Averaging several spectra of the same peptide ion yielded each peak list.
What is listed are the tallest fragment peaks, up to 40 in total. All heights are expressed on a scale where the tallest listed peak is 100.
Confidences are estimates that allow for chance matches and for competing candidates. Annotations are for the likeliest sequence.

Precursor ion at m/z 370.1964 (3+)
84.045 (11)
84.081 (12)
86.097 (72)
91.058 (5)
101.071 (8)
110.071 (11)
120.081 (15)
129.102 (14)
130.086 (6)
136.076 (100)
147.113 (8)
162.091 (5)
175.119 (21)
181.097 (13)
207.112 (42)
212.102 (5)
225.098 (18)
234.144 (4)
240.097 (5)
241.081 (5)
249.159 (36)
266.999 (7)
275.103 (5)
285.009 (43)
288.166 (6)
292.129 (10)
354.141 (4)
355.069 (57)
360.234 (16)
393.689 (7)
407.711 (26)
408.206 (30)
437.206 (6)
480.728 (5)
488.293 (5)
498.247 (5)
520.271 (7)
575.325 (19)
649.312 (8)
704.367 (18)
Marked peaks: 175.119 (y1 +R) | 360.234 (y3 +GK) | 488.293 (y4 +Q) | 575.325 (y5 +S) | 288.166 (y5 2+) | 704.367 (y6 +E) | 498.247 (y8 2+ +YQ) | 407.711 (y7-H2O 2+) | 408.206 (y7-NH3 2+) | 249.159 (a2) | 292.129 (int YQ) | 84.045 (E-H2O immonium) | 84.081 (K-NH3 immonium) | 86.097 (L/I immonium) | 101.071 (Q immonium) | 136.076 (Y immonium)
Top candidate: LYQESQGKR
Posterior probability: 99%
PTMs: none | Elemental formula: C47H77N15O16 | Monoisotopic mass: 1107.5673 Da | Matched intensity: 56% | Bond coverage: 6 of 8 | Protein match: Tol-Pal system protein TolQ (tolQ, P0ABU9) | Order not fixed by the main ion series: Y2-Q3, G7-K8

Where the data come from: Origin (species): Escherichia coli. Spectra were acquired by HCD fragmentation.